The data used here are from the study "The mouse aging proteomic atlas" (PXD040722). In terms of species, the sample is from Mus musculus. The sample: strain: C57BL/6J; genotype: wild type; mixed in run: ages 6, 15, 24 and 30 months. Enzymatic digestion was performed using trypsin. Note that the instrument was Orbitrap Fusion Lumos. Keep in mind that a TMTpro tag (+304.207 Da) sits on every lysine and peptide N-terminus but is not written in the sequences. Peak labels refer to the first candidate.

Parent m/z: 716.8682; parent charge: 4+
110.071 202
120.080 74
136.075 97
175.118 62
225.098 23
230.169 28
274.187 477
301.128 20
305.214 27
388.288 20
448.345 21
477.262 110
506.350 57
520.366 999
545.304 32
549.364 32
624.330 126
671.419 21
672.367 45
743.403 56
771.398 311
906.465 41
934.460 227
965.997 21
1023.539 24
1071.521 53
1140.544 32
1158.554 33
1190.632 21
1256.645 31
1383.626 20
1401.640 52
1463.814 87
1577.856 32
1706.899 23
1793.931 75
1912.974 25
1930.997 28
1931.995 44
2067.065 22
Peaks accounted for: {"y1 +R": 175.12, "y2 +V": 274.19, "y5 +VGD": 545.30, "y10": 1463.81, "y11 +N": 1577.86, "y12 +E": 1706.90, "y13 +S": 1793.93, "b2 +GD": 477.26, "b3 +F": 624.33, "b4 +F": 771.40, "b5 +Y": 934.46, "b6 +H": 1071.52, "b7 +S": 1158.55, "b9 +EN": 1401.64, "b11 +PK": 1931.00, "b11²⁺": 966.00, "b7-H2O": 1140.54, "b9-H2O": 1383.63, "b11-H2O": 1912.97, "a4": 743.40, "a5": 906.47, "internal HS": 225.10, "internal YH": 301.13, "imm. H": 110.07, "imm. F": 120.08, "imm. Y": 136.08, "tag ion": 305.21, "b11 13C": 1932.00}
ID: GDFFYHSENPKYPEVGDVR, 0.99
Modified residues: only the fixed ones
Molecular formula: C119[13C]14H192N28[15N]4O38
Share of listed intensity explained: 65%
Protein match: Transmembrane protein 43 (Tmem43, Q9DBS1)
Residues whose order the peaks leave open: G1-D2, P10-K11, Y12-E14, V15-D17